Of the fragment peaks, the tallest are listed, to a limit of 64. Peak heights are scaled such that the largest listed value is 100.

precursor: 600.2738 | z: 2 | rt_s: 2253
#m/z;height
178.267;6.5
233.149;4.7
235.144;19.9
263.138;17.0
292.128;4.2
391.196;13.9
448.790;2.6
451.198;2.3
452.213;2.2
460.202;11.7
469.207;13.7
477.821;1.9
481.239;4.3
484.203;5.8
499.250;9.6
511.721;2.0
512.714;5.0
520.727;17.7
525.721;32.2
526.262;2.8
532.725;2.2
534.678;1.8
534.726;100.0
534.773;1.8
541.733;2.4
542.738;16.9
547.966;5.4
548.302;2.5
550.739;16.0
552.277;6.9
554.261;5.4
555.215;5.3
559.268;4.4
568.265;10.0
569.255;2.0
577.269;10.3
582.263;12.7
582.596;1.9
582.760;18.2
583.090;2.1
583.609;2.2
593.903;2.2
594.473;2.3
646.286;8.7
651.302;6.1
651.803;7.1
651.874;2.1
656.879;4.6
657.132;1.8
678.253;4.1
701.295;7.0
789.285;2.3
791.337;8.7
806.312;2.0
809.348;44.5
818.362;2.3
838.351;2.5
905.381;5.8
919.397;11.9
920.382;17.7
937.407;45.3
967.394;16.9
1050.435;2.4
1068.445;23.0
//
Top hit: VYQYM[Oxidation]HETI
Reliability: 0.99
Elemental formula: C54H78N12O17S
Calculated mass: 1198.5329 Da
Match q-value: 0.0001
Protein: Protein lin-7 homolog A (LIN7A, O14910)
Protein positions: 68-76
Precursor neutral mass: 1198.533 Da
Fragment matches:
m/z 534.73: b_8²⁺
m/z 937.41: y_7
m/z 809.35: y_6
m/z 525.72: b_8-H2O²⁺
m/z 1068.45: b_8
m/z 235.14: a_2
m/z 920.38: y_7-NH3
m/z 263.14: b_2
m/z 967.39: b_7
m/z 550.74: y_8²⁺
m/z 391.20: b_3
m/z 469.21: y_7²⁺
m/z 919.40: y_7-H2O
m/z 460.20: y_7-H2O²⁺
m/z 499.25: y_4
m/z 791.34: y_6-H2O
m/z 646.29: y_5
m/z 701.30: b_5
m/z 484.20: b_7²⁺
m/z 554.26: b_4
m/z 233.15: y_2
m/z 481.24: y_4-H2O
m/z 292.13: int(YQ)
m/z 526.26: a_4
m/z 838.35: b_6
m/z 541.73: y_8-H2O²⁺
m/z 1050.44: b_8-H2O

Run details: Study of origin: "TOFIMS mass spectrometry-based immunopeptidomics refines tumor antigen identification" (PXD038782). Material from Homo sapiens was analysed. Data were acquired on peptides that had not been treated with a protease. Fragmentation type: CID.